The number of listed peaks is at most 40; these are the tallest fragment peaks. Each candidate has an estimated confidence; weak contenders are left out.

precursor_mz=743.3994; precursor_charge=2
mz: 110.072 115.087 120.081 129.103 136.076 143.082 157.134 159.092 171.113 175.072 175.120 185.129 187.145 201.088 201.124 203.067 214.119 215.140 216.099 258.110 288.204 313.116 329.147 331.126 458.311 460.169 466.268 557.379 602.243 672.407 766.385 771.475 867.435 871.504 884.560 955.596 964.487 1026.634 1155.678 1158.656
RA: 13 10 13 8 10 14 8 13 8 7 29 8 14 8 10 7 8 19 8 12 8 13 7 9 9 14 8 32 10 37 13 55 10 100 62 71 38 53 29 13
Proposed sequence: DSQEAALVDVAVLR 0.99
Modifications: none
Explained intensity: 65%
Bonds covered: 11 of 13
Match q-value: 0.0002
Protein's organism: Streptomyces rimosus
Residues the ladder does not order: D1-S2, A11-V12
Peak labels:
ion	m/z
y9	955.60
y8	884.56
y7	771.48
y10	1026.63
y6	672.41
y5	557.38
y11	1155.68
y1	175.12
int. AA	143.08
b4	460.17
b3-18	313.12
int. QE	258.11
b6	602.24
int. AA-28	115.09
y4	458.31
b3	331.13
int. AL	185.13
int. AL-28	157.13
int. EA	201.09
int. SQ	216.10
y2	288.20
int. VA	171.11
b2	203.07
a2	175.07
int. QEA	329.15

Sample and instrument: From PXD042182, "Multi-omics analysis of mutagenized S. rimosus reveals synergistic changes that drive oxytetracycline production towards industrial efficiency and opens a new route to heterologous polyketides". The sample analysed here came from Streptomyces rimosus subsp. rimosus. Conditions of this sample: material: cells. Protease used: trypsin. The mass spectrometer was Q Exactive HF. Charge deconvolution was applied to those fragments whose charge was readable.